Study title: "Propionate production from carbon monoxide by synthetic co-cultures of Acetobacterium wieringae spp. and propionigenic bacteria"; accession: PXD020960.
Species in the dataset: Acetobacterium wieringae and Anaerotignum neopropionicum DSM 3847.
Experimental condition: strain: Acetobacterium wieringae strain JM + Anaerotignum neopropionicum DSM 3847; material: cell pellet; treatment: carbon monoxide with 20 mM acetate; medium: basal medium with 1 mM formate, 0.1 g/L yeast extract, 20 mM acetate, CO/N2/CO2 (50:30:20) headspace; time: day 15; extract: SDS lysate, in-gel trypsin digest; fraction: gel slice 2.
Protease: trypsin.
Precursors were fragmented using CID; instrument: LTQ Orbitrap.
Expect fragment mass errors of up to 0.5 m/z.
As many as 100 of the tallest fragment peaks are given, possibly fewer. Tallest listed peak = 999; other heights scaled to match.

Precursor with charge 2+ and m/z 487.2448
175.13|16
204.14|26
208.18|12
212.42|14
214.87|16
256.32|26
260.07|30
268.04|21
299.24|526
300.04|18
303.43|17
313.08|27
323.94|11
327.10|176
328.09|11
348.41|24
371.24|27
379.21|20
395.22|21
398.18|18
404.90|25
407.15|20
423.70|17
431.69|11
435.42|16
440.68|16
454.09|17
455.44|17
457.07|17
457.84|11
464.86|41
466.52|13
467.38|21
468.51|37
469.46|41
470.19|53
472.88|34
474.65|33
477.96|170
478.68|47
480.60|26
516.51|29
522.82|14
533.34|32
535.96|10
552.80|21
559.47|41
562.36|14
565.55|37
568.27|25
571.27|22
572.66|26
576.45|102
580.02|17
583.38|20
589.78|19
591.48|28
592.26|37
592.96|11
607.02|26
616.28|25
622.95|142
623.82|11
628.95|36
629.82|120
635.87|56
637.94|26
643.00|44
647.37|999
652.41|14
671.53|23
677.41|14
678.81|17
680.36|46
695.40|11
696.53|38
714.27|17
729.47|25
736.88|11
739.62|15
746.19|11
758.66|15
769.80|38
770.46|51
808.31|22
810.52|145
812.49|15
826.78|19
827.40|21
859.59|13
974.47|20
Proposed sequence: YYAC(cam)IVGK
Confidence: 99%
Molecular formula: C45H68N10O12S
Mass error: +1.2 ppm
Bonds covered: 6 of 7
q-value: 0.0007
From protein: FprA family A-type flavoprotein (fprA, A0A1F2PGH9)
Location: 194-201
Precursor neutral mass: 972.475 Da
Order taken from the database: C4-I5
Ions assigned:
y2	204.14
y5	576.45
y6	647.37
y7	810.52
b2	327.10
b5	671.53
b6	770.46
b7	827.40
y5-NH3	559.47
a2	299.24
precursor-H2O++	477.96